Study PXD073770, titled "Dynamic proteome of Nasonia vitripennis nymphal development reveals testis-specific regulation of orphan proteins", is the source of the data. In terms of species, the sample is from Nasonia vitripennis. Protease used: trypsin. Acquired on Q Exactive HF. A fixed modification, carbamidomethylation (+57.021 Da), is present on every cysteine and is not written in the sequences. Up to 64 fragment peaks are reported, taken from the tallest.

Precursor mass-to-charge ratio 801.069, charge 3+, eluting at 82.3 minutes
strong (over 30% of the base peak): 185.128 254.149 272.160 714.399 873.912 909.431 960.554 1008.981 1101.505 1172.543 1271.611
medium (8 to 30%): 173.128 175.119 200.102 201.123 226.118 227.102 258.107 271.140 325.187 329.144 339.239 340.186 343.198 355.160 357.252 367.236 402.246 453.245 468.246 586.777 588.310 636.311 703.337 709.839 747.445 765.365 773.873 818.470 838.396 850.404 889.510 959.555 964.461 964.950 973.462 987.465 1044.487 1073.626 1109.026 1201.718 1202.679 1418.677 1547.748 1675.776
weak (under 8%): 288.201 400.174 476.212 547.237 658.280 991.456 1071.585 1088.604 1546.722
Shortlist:
1. IASIAQAAEQFVAGGHFDADNIR | confident
Modified residues: none | Intensity explained: 69% | Precursor neutral mass: 2400.185 Da
What each peak is: {"SI-CO internal": 173.128, "y1": 175.119, "b2": 185.128, "AQ internal": 200.102, "SI internal": 201.123, "b3-H2O": 254.149, "EQ internal": 258.107, "AQA internal": 271.140, "b3": 272.160, "y2": 288.201, "AEQ internal": 329.144, "ASIA internal": 343.198, "b4-H2O": 367.236, "y3": 402.246, "AEQF internal": 476.212, "y11^2+": 586.777, "y5": 588.310, "y12^2+": 636.311, "y6": 703.337, "y13^2+": 709.839, "y14-NH3^2+": 765.365, "y14^2+": 773.873, "y15^2+": 838.396, "y7": 850.404, "y16^2+": 873.912, "y17^2+": 909.431, "y18-H2O^2+": 964.461, "y18-NH3^2+": 964.950, "y18^2+": 973.462, "y8": 987.465, "y19^2+": 1008.981, "y9": 1044.487, "y10": 1101.505, "y21^2+": 1109.026, "y11": 1172.543, "y12": 1271.611, "y13": 1418.677, "y14": 1546.722, "y15": 1675.776}
Apparently also in the isolation window: ATPQEIAAATVTALSR/2 at m/z 800.44, with y8 818.470, y9 889.510, y11 1073.626, y12 1202.679